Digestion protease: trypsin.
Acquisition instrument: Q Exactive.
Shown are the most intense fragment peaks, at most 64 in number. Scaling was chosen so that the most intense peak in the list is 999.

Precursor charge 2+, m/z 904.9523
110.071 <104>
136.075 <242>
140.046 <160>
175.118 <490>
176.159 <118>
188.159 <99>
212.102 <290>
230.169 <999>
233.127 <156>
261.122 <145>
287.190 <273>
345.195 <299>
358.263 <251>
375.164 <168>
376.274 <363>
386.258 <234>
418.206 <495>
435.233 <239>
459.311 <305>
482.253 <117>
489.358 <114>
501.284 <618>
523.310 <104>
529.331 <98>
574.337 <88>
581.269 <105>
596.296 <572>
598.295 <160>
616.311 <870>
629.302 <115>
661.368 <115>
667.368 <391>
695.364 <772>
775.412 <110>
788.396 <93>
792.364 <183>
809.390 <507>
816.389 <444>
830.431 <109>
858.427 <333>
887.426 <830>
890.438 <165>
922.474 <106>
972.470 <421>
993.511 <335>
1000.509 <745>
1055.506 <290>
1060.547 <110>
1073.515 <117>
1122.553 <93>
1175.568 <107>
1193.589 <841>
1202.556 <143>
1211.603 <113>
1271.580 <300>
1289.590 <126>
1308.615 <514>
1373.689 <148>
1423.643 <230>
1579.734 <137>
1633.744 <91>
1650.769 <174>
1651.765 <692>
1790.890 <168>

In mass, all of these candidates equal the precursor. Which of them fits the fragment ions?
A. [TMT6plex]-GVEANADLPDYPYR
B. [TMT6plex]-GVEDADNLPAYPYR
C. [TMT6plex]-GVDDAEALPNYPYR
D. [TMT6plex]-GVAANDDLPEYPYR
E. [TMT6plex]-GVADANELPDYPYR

Candidate C. For the b and y ions, the match counts are 7 for A, 9 for B, 18 for C, 7 for D and 7 for E.

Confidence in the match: 0.99
Fragment matches: {"136.08": "imm. Y", "175.12": "y1", "212.10": "int PN", "230.17": "intact tag", "233.13": "int YP-CO", "261.12": "int YP", "287.19": "b1", "358.26": "a2", "375.16": "int PNY", "386.26": "b2", "418.21": "y3-NH3", "435.23": "y3", "501.28": "b3", "581.27": "y4-NH3", "598.30": "y4", "616.31": "b4", "788.40": "a6", "792.36": "y6-NH3", "809.39": "y6", "816.39": "b6", "887.43": "b7", "922.47": "y7", "993.51": "y8", "1000.51": "b8", "1122.55": "y9", "1175.57": "y10-H2O", "1193.59": "y10", "1211.60": "b10", "1308.62": "y11", "1423.64": "y12"}